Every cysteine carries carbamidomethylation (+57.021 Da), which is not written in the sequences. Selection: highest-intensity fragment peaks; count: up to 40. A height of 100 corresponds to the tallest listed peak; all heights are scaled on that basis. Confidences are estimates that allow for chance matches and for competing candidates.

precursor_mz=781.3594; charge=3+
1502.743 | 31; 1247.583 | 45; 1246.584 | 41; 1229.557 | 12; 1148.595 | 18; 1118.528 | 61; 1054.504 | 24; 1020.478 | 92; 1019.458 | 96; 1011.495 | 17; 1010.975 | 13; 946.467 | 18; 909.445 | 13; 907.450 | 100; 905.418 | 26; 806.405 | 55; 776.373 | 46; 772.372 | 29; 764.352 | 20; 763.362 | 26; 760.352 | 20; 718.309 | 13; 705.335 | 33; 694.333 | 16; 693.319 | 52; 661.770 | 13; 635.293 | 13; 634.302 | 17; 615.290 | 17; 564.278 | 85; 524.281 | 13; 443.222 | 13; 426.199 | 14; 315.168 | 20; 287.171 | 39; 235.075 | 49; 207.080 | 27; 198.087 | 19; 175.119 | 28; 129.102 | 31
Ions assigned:
| m/z | ion |
|---|---|
| 907.450 | y7 |
| 564.278 | y4 |
| 806.405 | y6 |
| 693.319 | y5 |
| 235.075 | b2 |
| 1502.743 | y12 |
| 175.119 | y1 |
| 207.080 | a2 |
| 1054.504 | y17++ |
| 1148.595 | y9 |
| 946.467 | y15++ |
| 661.770 | b11++ |
| 1010.975 | y16++ |
| 718.309 | b12++ |
Suggested sequence: M[Oxidation]SSENM[Oxidation]KPQEQLTLEPYER
Match confidence: 0.99
Calculated mass: 2341.0566 Da; Error: -0.1 ppm; Matched intensity: 40%; Cleavages seen: 11 of 18; Neutral mass: 2341.056 Da

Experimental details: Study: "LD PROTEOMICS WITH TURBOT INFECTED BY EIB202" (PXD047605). The sample originates from Scophthalmus maximus. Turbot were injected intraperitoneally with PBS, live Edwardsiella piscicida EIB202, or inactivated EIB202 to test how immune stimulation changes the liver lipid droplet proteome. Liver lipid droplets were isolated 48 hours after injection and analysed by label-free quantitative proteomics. The sample: material: liver lipid droplets; time: 48 hours post-injection; treatment: PBS injection (control). For digestion, trypsin was used. Spectra from Q Exactive HF, fragmentation method HCD.